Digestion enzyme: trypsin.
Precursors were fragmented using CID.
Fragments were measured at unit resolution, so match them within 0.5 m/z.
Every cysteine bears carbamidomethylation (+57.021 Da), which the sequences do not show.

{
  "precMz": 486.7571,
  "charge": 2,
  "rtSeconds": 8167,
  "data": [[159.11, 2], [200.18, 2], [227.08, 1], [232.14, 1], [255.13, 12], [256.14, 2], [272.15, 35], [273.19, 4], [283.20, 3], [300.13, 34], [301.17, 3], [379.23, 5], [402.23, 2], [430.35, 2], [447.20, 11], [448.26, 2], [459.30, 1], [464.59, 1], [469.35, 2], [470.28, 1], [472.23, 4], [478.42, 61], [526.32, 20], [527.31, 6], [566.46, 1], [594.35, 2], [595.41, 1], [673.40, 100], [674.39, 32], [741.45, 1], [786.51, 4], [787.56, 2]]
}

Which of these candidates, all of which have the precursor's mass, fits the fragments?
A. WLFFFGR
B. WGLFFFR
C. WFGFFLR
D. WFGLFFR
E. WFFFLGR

WLFFFGR (A). Per candidate, the matched b and y ions number 9 for A, 2 for B, 1 for C, 2 for D and 3 for E.

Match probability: 99%
Fragment assignments: 232.14 y2, 379.23 y3, 526.32 y4, 673.40 y5, 786.51 y6, 300.13 b2, 447.20 b3, 594.35 b4, 741.45 b5, 283.20 b2-NH3, 272.15 a2, 255.13 y4-NH3++ or y4-H2O++, 448.26 b3 M+1, 527.31 y4 M+1, 674.39 y5 M+1, 787.56 y6 M+1